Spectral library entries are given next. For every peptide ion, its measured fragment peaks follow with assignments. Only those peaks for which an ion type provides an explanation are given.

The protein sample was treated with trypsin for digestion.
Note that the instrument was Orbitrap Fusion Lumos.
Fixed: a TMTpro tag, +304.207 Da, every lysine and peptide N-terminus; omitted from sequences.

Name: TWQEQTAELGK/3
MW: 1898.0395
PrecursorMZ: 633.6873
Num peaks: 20
173.0922 53 internal-TA
201.0869 39 internal-AE
240.0980 50 internal-QE-H2O
258.1085 58 internal-QE
302.1339 46 internal-TAE
305.2145 58 intact tag
406.2621 225 b1
451.3193 198 y1
508.3411 999 y2
592.3413 337 b2
621.4258 277 y3
692.4066 51 a3
720.3993 364 b3
732.4567 45 y4-H2O
750.4684 179 y4
821.5052 51 y5
849.4414 319 b4
922.5526 31 y6
977.5010 128 b5
1078.5513 35 b6
ID confidence: near certain, 99%

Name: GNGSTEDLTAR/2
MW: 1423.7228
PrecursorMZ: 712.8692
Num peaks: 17
175.1190 316 y1
229.1291 74 y2-NH3
246.1559 85 y2
305.2144 81 intact tag
330.1786 88 y3-NH3
362.2367 105 b1
460.2877 999 y4
476.2799 66 b2
533.2986 54 b3
575.3146 189 y5
620.3322 84 b4
704.3632 315 y6
850.4168 93 b6
851.4210 101 b6 13C
949.4508 61 y9
965.4484 381 b7
1179.5635 57 b9
ID confidence: near certain, 99%

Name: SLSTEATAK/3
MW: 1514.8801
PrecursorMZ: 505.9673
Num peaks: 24
145.0969 95 internal-AT-CO
155.0813 49 internal-AT-H2O
173.0919 87 internal-AT
213.0866 42 internal-TE-H2O
231.0973 52 internal-TE
305.2140 70 intact tag
338.7206 53 y4-H2O(2+)
392.2462 322 b1
451.3197 999 y1
477.3349 46 a2
487.3192 42 b2-H2O
522.3568 747 y2
564.3666 36 a3
574.3517 263 b3-H2O
592.3622 412 b3
623.4044 363 y3
665.4144 47 a4
675.3988 529 b4-H2O
693.4095 385 b4
694.4421 115 y4
794.4584 80 a5
804.4412 58 b5-H2O
822.4519 416 b5
893.4885 126 b6
ID confidence: near certain, 99%

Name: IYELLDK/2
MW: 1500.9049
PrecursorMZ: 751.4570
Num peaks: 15
305.2144 482 intact tag
390.3036 591 a1
406.1955 176 internal-YEL
418.2972 936 b1
451.3185 999 y1
566.3451 582 y2
581.3606 326 b2
679.4273 357 y3
710.4028 942 b3
792.5118 391 y4
823.4875 716 b4
921.5570 376 y5
936.5766 349 b5
1051.6001 690 b6
1084.6218 591 y6
ID confidence: near certain, 99%